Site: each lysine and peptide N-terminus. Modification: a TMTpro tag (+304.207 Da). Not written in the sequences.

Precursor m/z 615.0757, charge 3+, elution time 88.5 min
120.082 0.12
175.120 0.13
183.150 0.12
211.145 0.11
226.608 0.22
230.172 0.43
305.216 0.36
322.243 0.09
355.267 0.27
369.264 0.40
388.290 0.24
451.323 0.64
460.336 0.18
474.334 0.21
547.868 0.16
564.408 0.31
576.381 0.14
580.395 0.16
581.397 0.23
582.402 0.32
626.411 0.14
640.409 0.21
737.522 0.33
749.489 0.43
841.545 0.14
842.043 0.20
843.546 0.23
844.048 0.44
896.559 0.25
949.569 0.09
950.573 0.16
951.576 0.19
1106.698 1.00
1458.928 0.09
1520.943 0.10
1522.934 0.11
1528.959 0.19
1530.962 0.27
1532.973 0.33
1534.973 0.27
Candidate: KPLFGQLK
Conf.: secure
Precursor mass error: +7.6 ppm
Intensity explained: 48%
Source protein: Myotubularin-related protein 12 (Mtmr12, Q80TA6)
Position in protein: 127-134
Organism: Mus musculus
Precursor neutral mass: 1842.205 Da
Annotation: immonium F at 120.082; int PL-CO at 183.150; int PL at 211.145; tag ion at 305.216; b(1)++ at 369.264; y(1) at 451.323; b(3)++ at 474.334; b(4)++ at 547.868; y(2) at 564.408; b(5)++ at 576.381; b(6)++ at 640.409; b(1) at 737.522; y(4) at 749.489; y(5) at 896.559; y(7) at 1106.698

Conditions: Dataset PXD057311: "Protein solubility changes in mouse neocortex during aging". Material from Mus musculus was analysed. Sample conditions: run type: fraction series; material: neocortex; fraction: basic pH fraction 54. The enzyme used for digestion was trypsin. The peptide ions were fragmented by HCD; the mass spectrometer was Orbitrap Exploris 480.